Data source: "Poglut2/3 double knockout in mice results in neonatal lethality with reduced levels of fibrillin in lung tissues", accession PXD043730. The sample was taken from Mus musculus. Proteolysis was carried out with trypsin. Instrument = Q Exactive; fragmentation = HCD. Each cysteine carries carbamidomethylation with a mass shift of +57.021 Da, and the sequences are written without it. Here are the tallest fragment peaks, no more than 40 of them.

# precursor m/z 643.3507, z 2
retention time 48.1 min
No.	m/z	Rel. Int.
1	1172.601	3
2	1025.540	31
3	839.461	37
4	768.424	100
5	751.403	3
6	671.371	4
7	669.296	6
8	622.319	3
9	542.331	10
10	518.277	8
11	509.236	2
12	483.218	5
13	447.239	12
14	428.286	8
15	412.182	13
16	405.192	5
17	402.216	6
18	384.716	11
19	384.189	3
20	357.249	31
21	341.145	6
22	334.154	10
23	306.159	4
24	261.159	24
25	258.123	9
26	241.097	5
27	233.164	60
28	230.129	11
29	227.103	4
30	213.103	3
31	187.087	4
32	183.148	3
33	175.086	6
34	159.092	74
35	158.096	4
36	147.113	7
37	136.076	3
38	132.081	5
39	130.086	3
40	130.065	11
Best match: IFWAPENAPLK (firm, 99%)
PTMs: none | Precursor neutral mass: 1284.687 Da | Peptide ends: one end was not made by the enzyme
Peak annotations: [(147.113, "y1+"), (357.249, "y3+"), (428.286, "y4+"), (542.331, "y5+"), (671.371, "y6+"), (768.424, "y7+"), (384.716, "y7++"), (839.461, "y8+"), (1025.540, "y9+"), (1172.601, "y10+"), (261.159, "b2+"), (447.239, "b3+"), (518.277, "b4+"), (130.086, "y1-NH3+"), (751.403, "y7-NH3+"), (233.164, "a2+"), (227.103, "internal PE"), (230.129, "internal WA-CO"), (258.123, "internal WA"), (306.159, "internal FW-CO"), (334.154, "internal FW"), (341.145, "internal PEN"), (405.192, "internal FWA"), (412.182, "internal APEN"), (509.236, "internal PENAP"), (622.319, "internal PENAPL"), (159.092, "imm. W")]